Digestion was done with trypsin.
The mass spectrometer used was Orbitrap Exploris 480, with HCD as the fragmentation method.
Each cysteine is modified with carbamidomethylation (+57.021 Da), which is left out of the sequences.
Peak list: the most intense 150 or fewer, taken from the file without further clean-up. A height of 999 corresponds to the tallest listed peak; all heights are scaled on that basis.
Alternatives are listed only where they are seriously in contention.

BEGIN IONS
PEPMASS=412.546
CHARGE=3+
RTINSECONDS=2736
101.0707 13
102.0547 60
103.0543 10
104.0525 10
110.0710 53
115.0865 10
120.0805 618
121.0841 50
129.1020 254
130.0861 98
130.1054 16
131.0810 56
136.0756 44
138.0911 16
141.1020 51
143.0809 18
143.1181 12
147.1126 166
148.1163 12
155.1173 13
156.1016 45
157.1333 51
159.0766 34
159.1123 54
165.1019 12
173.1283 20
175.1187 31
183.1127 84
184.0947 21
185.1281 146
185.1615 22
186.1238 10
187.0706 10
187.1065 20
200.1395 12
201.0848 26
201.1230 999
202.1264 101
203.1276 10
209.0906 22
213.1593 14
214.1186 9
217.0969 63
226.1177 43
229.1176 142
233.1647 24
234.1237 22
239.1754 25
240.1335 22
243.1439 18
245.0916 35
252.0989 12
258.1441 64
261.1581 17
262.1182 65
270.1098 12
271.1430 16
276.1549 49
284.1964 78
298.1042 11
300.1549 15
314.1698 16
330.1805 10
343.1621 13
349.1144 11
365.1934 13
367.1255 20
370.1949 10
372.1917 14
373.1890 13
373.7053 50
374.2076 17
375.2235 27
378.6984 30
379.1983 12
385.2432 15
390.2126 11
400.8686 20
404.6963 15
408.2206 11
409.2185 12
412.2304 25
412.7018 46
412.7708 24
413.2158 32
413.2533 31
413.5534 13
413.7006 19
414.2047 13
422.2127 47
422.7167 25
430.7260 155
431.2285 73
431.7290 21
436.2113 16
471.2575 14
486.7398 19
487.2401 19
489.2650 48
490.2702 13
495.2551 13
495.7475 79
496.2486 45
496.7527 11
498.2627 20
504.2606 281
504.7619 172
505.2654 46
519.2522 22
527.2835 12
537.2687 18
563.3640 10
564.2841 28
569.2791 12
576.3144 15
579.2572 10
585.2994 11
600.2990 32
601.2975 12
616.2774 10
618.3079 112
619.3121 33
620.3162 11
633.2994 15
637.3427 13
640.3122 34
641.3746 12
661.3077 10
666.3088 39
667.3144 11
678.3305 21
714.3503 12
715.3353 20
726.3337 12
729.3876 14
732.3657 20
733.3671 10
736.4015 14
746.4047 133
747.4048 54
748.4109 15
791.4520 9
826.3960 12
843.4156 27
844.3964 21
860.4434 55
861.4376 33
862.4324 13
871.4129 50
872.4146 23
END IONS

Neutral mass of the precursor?
It comes to 1234.616 Da, via (m/z − 1.00728) × 3.

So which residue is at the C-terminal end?
It is lysine (K).

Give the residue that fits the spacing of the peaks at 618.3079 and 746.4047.
Measured gap 128.0968 versus residue mass 128.0950: a match to lysine (K).

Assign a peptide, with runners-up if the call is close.
DLFNKENVEK
Conf.: 99%

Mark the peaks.
102.05 = immonium E; 120.08 = immonium F; 121.08 = immonium F M+1; 129.10 = y1-H2O; 130.09 = y1-NH3; 130.11 = y1-H2O M+1; 147.11 = y1; 148.12 = y1 M+1; 186.12 = internal NV-CO; 201.12 = a2; 202.13 = a2 M+1; 203.13 = a2 M+2; 214.12 = internal NV; 229.12 = b2; 233.16 = internal LF-CO; 234.12 = internal FN-CO; 243.14 = internal NK; 258.14 = y2-H2O; 261.16 = internal LF; 262.12 = internal FN; 276.15 = y2; 343.16 = internal ENV; 365.19 = y6-NH3(2+); 373.71 = y6(2+); 374.21 = y6(2+) M+1; 375.22 = y3; 390.21 = internal FNK; 422.21 = y7-NH3(2+); 422.72 = y7-NH3(2+) M+1; 430.73 = y7(2+); 431.23 = y7(2+) M+1; 431.73 = y7(2+) M+2; 471.26 = y4-H2O; 489.27 = y4; 490.27 = y4 M+1; 495.26 = y8-H2O(2+); 495.75 = y8-NH3(2+); 496.25 = y8-NH3(2+) M+1; 496.75 = y8-NH3(2+) M+2; 504.26 = y8(2+); 504.76 = y8(2+) M+1; 505.27 = y8(2+) M+2; 519.25 = internal FNKE; 600.30 = y5-H2O; 601.30 = y5-H2O M+1; 618.31 = y5; 619.31 = y5 M+1; 620.32 = y5 M+2; 746.40 = y6; 747.40 = y6 M+1; 748.41 = y6 M+2; 843.42 = y7-NH3; 860.44 = y7

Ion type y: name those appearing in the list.
y1, y2, y3, y4, y5, y6, y7 and y8.

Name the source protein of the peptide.
DUF4923 domain-containing protein (BILFYP9_02085, A0A6N2UG31, Bacteroides intestinalis), residues 28 to 37; the same sequence is also encoded elsewhere (other genes: 5).